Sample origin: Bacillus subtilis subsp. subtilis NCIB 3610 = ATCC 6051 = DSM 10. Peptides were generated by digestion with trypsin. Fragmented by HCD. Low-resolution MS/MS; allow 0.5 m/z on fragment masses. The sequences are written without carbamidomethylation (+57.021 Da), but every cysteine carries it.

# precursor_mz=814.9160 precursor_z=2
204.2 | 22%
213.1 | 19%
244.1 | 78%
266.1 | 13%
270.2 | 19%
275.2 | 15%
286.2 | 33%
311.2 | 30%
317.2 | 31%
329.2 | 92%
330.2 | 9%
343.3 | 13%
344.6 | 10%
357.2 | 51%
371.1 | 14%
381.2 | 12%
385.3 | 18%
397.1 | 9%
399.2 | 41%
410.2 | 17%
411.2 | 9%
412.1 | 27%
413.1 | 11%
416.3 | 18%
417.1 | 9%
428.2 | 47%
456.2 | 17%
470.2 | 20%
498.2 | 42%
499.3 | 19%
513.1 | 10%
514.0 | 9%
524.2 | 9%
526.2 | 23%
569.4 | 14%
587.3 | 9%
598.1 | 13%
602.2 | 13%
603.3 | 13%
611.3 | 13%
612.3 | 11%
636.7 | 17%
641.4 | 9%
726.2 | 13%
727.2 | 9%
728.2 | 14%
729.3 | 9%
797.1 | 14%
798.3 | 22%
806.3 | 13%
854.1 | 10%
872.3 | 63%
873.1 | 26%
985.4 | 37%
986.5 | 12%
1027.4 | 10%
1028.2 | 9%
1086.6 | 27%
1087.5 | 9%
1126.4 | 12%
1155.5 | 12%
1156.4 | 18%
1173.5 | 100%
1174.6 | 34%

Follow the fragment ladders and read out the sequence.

The uncharged mass of the precursor at m/z 814.9160 (2+) is 1627.817 Da.

For the y series, read from the C-terminus and start from water plus a proton (19.018):
y2 275.2: +256.2 = tentatively K/Q + K/Q
y3 412.1: +136.9 = H
y4 526.2: +114.1 = N
y5 641.4: +115.2 = D
y6 728.2: +86.8 = S
y8 872.3: +144.1 = a mass that would fit G + S
y9 985.4: +113.1 = L/I
y10 1086.6: +101.2 = T
y11 1173.5: +86.9 = S
MH+ minus the last y ion: 455.3 = residues not identified by this step

The b series goes from the N-terminus, and its starting value is a proton (1.007):
b? 244.1: +243.1 = a mass that would fit D + K/Q, or E + N, or G + W, or R + S
b? 357.2: +113.1 = L/I
b? 456.2: +99.0 = V

What the steps support is {243.1}LVSTL{144.1}SDNH{256.2}; they leave the rest open. I and L are not distinguished.

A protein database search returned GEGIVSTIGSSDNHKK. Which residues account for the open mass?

GEG weighs 243.086, for the gap of 243.1.
GS weighs 144.053, for the gap of 144.1.
KK weighs 256.190, for the gap of 256.2.
Calculated mass 1627.817 Da; observed 1627.817 Da.

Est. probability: 99%
Annotated peaks: 244.1 (b3), 275.2 (y2), 329.2 (a4), 357.2 (b4), 412.1 (y3), 456.2 (b5), 526.2 (y4), 587.3 (y11^2+), 641.4 (y5), 728.2 (y6), 729.3 (y6 iso1), 798.3 (y7-NH3), 872.3 (y8), 985.4 (y9), 986.5 (y9 iso1), 1086.6 (y10), 1087.5 (y10 iso1), 1155.5 (y11-H2O), 1173.5 (y11), 1174.6 (y11 iso1)